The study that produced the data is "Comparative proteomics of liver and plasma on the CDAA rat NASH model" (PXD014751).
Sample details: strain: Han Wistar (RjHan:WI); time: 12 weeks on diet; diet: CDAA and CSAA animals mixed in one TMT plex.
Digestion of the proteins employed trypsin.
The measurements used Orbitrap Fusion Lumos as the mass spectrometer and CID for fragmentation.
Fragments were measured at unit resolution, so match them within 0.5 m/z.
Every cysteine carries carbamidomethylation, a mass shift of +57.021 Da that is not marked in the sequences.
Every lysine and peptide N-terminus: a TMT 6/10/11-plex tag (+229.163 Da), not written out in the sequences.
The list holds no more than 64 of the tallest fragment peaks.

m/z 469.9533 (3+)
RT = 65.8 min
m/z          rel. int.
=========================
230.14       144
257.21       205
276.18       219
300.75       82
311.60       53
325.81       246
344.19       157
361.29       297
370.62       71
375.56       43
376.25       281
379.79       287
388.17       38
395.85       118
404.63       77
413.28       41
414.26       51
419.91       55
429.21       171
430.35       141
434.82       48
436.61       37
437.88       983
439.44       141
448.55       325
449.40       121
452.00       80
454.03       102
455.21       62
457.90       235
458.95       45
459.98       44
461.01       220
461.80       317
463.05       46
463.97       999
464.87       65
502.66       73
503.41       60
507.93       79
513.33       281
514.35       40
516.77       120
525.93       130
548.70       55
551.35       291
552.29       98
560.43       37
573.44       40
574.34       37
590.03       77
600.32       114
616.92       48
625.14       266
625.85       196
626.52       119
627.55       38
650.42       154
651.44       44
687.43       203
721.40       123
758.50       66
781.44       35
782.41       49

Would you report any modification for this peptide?
No, there is none to report.

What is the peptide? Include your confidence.
LAHVASSHK
Reliability: very strong

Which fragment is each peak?
y4^3: 230.14
y2^2: 257.21
b3^2: 276.18
y3^2: 300.75
b4^2: 325.81
y4^2: 344.19
b5^2: 361.29
y1: 376.25
y5^2: 379.79
b6-H2O^2: 395.85
b2: 414.26
y6^2: 429.21
b7-H2O^2: 439.44
b7^2: 448.55
p-H2O^3: 463.97
y2: 513.33
y2 iso1: 514.35
b8^2: 516.77
b3: 551.35
b3 iso1: 552.29
y3: 600.32
b4: 650.42
b4 iso1: 651.44
y4: 687.43
b5: 721.40
y5: 758.50

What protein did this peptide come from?
Myosin-10 (Myh10, Q9JLT0), residues 195 to 203 (not unique: other genes encoding it, 2).